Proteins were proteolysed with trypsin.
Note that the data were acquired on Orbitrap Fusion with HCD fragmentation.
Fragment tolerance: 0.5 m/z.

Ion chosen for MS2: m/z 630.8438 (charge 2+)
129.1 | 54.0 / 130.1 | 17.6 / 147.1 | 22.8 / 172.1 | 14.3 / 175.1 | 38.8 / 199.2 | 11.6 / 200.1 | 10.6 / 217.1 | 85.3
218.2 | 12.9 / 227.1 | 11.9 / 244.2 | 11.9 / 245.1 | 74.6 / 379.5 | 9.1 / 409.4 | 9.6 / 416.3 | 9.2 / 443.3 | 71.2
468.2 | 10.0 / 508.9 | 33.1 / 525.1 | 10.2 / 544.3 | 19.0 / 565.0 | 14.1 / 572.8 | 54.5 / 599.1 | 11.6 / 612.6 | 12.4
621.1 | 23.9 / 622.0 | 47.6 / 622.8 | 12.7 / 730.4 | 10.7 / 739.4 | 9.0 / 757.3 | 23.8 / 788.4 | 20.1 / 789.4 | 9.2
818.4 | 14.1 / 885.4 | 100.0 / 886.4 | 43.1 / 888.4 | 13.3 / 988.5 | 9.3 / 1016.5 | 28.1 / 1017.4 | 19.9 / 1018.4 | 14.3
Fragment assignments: 129.1: y1-H2O, 147.1: y1, 217.1: a2, 227.1: b2-H2O, 245.1: b2, 416.3: y3, 443.3: y7++, 508.9: y8++, 544.3: y4, 622.0: p-H2O++, 788.4: y6, 789.4: y6 13C, 885.4: y7, 886.4: y7 13C, 1016.5: y8, 1017.4: y8 13C
ID: MLMPEDKIRK
Match confidence: confident, 99%
PTMs: none | Chemical formula: C54H97N15O15S2